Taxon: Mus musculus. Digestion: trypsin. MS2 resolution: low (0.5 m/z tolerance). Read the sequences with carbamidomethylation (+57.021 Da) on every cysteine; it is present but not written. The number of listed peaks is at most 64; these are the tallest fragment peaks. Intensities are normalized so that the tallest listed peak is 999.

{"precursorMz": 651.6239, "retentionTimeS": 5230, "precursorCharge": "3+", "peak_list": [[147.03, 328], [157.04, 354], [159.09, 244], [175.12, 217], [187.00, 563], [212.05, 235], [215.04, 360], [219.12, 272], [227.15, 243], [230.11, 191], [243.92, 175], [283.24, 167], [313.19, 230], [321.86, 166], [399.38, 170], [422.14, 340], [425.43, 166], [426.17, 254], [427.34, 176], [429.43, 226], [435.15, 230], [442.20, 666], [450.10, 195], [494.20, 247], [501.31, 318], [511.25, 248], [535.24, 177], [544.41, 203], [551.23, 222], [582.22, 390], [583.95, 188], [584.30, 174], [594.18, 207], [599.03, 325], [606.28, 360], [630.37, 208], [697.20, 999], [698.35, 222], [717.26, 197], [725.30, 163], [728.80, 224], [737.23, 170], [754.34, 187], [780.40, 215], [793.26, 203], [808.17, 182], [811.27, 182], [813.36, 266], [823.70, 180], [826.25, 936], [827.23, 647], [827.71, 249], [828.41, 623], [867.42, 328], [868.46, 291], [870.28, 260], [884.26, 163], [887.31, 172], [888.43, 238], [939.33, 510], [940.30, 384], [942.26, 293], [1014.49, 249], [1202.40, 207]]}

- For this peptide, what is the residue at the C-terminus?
  Arginine (R).

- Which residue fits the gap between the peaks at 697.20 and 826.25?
  Gap 129.05: glutamate (E), residue mass 129.04.

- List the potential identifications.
  ITKVYM(ox)DFLEDCCSR, secure, 99%

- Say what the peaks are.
  157.04 -> y(1)-H2O | 175.12 -> y(1) | 187.00 -> a(2) | 215.04 -> b(2) | 422.14 -> y(3) | 442.20 -> b(4) | 582.22 -> y(4) | 697.20 -> y(5) | 698.35 -> y(5)+i | 826.25 -> y(6) | 867.42 -> b(7) | 939.33 -> y(7) | 940.30 -> y(7)+i | 1014.49 -> b(8)

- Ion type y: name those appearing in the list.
  y1, y3, y4, y5, y6 and y7.

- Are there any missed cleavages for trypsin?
  The enzyme failed to cut after K3, giving a count of 1.

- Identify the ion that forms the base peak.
  Assignment for m/z 697.20: y(5), i.e. the last 5 residues (DCCSR), charge 1+.

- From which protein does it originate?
  Afamin (Afm, O89020), residues 373 to 387.